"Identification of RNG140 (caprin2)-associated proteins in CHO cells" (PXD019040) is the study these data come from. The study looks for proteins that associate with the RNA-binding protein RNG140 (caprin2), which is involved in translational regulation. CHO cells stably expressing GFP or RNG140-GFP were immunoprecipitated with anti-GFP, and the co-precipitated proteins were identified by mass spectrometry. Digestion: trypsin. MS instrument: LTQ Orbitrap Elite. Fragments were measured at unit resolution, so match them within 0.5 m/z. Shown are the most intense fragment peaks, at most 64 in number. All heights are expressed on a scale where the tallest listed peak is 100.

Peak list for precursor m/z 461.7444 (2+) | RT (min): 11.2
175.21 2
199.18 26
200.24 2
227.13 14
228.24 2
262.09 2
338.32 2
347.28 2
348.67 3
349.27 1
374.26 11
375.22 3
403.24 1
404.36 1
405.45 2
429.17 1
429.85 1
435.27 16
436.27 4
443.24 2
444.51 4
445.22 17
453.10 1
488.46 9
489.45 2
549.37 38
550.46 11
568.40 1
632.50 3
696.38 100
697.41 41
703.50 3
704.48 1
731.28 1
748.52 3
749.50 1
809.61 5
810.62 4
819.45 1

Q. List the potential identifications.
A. LLM(+15.99)NPYR (high)

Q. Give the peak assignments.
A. {"y1": 175.21, "a2": 199.18, "b2": 227.13, "y2": 338.32, "y5(2+)": 348.67, "b3": 374.26, "b3 M+1": 375.22, "y6(2+)": 405.45, "y3": 435.27, "y3 M+1": 436.27, "b4": 488.46, "b4 M+1": 489.45, "y4": 549.37, "y4 M+1": 550.46, "b5-NH3": 568.40, "y5": 696.38, "y5 M+1": 697.41, "b6": 748.52, "b6 M+1": 749.50, "y6": 809.61}